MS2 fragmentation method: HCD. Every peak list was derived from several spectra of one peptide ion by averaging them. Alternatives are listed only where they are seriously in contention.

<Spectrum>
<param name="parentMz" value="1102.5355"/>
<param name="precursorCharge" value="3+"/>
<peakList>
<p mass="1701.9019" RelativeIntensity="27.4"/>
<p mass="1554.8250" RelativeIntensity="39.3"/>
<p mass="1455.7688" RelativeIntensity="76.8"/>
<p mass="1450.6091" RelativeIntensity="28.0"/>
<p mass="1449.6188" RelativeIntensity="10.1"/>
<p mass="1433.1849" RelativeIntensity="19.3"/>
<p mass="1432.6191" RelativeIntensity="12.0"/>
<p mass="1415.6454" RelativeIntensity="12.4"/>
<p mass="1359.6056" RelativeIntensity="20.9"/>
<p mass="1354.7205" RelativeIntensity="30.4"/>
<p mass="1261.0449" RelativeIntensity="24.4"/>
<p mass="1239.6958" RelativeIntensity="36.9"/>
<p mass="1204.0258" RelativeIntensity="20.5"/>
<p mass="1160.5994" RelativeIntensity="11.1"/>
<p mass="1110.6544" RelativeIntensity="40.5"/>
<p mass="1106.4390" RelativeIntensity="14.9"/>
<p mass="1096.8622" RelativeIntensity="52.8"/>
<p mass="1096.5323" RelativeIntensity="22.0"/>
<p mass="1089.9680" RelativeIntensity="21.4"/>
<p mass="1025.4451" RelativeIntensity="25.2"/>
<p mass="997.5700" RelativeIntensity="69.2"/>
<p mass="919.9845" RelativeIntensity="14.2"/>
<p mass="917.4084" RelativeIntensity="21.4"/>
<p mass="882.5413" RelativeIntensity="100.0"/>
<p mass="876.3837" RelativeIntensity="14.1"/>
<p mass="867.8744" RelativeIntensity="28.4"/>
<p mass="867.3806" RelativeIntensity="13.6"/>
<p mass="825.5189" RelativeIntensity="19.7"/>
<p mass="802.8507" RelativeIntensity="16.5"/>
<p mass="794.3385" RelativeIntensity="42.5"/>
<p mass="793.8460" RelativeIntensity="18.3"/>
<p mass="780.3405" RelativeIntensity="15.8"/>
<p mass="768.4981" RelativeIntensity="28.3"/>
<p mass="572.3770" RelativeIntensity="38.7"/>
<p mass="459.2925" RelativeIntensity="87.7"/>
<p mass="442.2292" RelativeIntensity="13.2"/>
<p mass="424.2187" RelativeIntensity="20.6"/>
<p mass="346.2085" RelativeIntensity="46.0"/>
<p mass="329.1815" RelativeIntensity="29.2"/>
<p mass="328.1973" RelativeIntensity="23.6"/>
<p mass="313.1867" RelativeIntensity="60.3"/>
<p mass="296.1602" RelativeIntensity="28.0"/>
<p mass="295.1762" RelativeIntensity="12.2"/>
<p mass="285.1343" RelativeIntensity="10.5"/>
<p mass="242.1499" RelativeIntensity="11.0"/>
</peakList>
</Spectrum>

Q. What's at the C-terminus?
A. Lysine (K).

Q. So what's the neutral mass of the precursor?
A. Neutral mass = 3 × (m/z − 1.00728) = 3304.585 Da.

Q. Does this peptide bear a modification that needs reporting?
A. No.

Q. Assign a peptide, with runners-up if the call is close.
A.
* QALENGDEEHGTSVHFVTDELDGGPVILQAK (prob. 99%)

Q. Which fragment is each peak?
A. 882.5413 [y9]; 459.2925 [y4]; 1455.7688 [y14]; 997.5700 [y10]; 313.1867 [b3]; 1096.8622 [parent-NH3^3+]; 346.2085 [y3]; 794.3385 [b15-NH3^2+]; 1110.6544 [y11]; 1554.8250 [y15]; 572.3770 [y5]; 1239.6958 [y12]; 1354.7205 [y13]; 329.1815 [y3-NH3]; 867.8744 [b16-NH3^2+]; 768.4981 [y7]; 296.1602 [b3-NH3]; 1450.6091 [b14-NH3]; 1701.9019 [y16]; 1025.4451 [b19-NH3^2+]; 1261.0449 [b24-NH3^2+]; 328.1973 [y3-H2O]; 1096.5323 [parent-H2O^3+]; 917.4084 [b17-NH3^2+]; 1089.9680 [b20-NH3^2+]; 424.2187 [b4-H2O]; 1204.0258 [b22-NH3^2+]; 825.5189 [y8]; 793.8460 [b15-H2O^2+]; 802.8507 [b15^2+]; 1106.4390 [b10-NH3]; 919.9845 [y17^2+]; 876.3837 [b16^2+]; 867.3806 [b16-H2O^2+]; 442.2292 [b4]; 1415.6454 [b27-NH3^2+]; 295.1762 [b3-H2O]; 1160.5994 [y22^2+]; 242.1499 [int LQ]; 285.1343 [int HF]; 1449.6188 [b14-H2O]